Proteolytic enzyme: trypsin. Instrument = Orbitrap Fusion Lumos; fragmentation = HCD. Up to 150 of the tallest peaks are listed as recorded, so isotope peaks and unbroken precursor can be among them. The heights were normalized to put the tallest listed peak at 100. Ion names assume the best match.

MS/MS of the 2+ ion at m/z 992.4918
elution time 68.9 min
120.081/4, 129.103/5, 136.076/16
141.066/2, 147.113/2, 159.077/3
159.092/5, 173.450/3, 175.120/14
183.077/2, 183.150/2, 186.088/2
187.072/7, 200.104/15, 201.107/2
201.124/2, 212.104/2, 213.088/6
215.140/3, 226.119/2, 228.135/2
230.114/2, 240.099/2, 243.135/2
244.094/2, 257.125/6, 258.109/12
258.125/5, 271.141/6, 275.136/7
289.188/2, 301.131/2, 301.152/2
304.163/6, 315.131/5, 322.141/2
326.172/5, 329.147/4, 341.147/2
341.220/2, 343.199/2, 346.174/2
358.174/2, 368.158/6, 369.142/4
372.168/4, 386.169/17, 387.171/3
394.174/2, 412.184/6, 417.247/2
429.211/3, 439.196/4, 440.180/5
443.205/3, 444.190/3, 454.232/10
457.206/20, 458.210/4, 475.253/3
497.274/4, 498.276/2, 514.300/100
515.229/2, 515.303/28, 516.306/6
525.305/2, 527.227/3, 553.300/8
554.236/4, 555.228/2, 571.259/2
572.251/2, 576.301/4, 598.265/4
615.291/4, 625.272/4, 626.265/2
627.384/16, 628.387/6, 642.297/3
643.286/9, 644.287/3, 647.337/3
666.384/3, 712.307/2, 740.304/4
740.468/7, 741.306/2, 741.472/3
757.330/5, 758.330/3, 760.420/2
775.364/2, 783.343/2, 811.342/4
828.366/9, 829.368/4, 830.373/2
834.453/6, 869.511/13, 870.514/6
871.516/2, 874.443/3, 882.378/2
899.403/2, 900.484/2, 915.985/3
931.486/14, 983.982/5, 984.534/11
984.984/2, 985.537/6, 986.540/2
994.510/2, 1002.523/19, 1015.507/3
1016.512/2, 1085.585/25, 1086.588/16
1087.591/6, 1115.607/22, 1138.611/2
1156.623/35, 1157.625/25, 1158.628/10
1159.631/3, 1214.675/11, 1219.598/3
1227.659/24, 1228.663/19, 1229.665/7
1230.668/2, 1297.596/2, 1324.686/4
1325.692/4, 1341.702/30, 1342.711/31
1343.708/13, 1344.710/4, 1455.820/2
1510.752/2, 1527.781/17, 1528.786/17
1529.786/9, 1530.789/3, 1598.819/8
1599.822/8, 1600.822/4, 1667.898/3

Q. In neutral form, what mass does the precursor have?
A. Computed: 1982.969 Da. Method: (m/z − 1.00728) × 2.

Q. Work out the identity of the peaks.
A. 175.120 (y1), 304.163 (y2), 417.247 (y3), 514.300 (y4), 627.384 (y5), 740.468 (y6), 869.511 (y7), 984.534 (y8), 1085.585 (y9), 1156.623 (y10), 1227.659 (y11), 1341.702 (y12), 1527.781 (y13), 1598.819 (y14), 187.072 (b2), 258.109 (b3), 386.169 (b4), 457.206 (b5), 643.286 (b6), 757.330 (b7), 828.366 (b8), 899.403 (b9), 497.274 (y4-NH3), 1138.611 (y10-H2O), 1324.686 (y12-NH3), 1510.752 (y13-NH3), 240.099 (b3-H2O), 368.158 (b4-H2O), 369.142 (b4-NH3), 439.196 (b5-H2O), 440.180 (b5-NH3), 625.272 (b6-H2O), 626.265 (b6-NH3), 740.304 (b7-NH3), 811.342 (b8-NH3), 882.378 (b9-NH3), 159.077 (a2), 230.114 (a3), 358.174 (a4), 429.211 (a5), 615.291 (a6), 983.982 (precursor-NH3^2), 186.088 (int. NA), 200.104 (int. AQ), 215.140 (int. EL-CO), 243.135 (int. EL), 257.125 (int. NAA), 258.125 (int. AW), 271.141 (int. AQA), 301.131 (int. WN), 315.131 (int. DAQ), 372.168 (int. AWN), 443.205 (int. AWNA), 159.092 (W immonium), 201.107 (int. AQ M+1), 387.171 (b4 M+1), 458.210 (b5 M+1), 498.276 (y4-NH3 M+1), 515.303 (y4 M+1), 516.306 (y4 M+2), 628.387 (y5 M+1), 644.287 (b6 M+1), 741.306 (b7-NH3 M+1), 741.472 (y6 M+1), 758.330 (b7 M+1), 829.368 (b8 M+1), 830.373 (b8 M+2), 870.514 (y7 M+1), 871.516 (y7 M+2), 985.537 (y8 M+1), 986.540 (y8 M+2), 1086.588 (y9 M+1), 1087.591 (y9 M+2), 1157.625 (y10 M+1), 1158.628 (y10 M+2), 1159.631 (y10 M+3), 1228.663 (y11 M+1), 1229.665 (y11 M+2), 1230.668 (y11 M+3), 1325.692 (y12-NH3 M+1), 1342.711 (y12 M+1), 1343.708 (y12 M+2), 1344.710 (y12 M+3), 1528.786 (y13 M+1), 1529.786 (y13 M+2), 1530.789 (y13 M+3), 1599.822 (y14 M+1), 1600.822 (y14 M+2)

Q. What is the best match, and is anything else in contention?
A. {"ADAQAWNAATDELLPIER": "almost certain"}